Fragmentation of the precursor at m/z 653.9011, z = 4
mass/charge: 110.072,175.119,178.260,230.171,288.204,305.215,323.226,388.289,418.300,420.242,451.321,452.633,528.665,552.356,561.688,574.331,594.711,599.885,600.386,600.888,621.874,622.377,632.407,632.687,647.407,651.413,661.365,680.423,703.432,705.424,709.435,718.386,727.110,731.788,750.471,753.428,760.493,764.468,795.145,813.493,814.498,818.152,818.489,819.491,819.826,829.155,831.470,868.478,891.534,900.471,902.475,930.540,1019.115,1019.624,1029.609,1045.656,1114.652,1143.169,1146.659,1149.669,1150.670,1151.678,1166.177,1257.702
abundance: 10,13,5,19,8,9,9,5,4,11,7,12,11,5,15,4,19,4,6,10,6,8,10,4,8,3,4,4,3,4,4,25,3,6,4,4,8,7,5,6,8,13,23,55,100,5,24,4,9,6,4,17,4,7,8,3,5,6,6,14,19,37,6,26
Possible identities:
  [+304.2071]-DAK[+304.2071]K[+304.2071]PMVVLGSSALQR (confidence 99%)
Error: +3.4 ppm; Matched intensity: 32%; Precursor neutral mass: 2611.575 Da
Identified fragments:
175.12	y1+
305.22	tag ion
420.24	b1+
452.63	b4+++
528.67	b6+++
561.69	b7+++
574.33	y5+
594.71	b8+++
632.41	b9+++
651.41	b10+++
661.37	y6+
680.42	b11+++
709.44	b12+++
718.39	y7+
731.79	y15+++
813.49	b15+++
831.47	y8+
930.54	y9+
1029.61	y10+
1257.70	y12+

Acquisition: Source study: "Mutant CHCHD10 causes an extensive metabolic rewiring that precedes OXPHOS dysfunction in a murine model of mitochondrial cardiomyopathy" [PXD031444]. The sample was taken from Mus musculus. Recorded for this sample: material: heart. enzyme=trypsin. How were the spectra acquired? On Orbitrap Fusion Lumos, using HCD.